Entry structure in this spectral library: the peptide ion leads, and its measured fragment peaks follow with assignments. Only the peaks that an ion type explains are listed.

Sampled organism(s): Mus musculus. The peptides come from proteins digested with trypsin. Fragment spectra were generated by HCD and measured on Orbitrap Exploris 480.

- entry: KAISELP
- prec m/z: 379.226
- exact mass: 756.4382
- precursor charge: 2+
peak_mz, intensity, label
84.044, 6, immonium E-H2O
84.081, 19, immonium K-NH3
86.096, 100, immonium L/I
102.055, 5, immonium E
116.071, 90, y1
201.124, 4, int. IS
295.214, 3, b3-H2O
313.223, 6, b3
501.302, 3, a5
511.288, 4, b5-H2O
529.298, 17, b5
614.388, 5, a6
642.381, 7, b6
//
Match probability: 0.95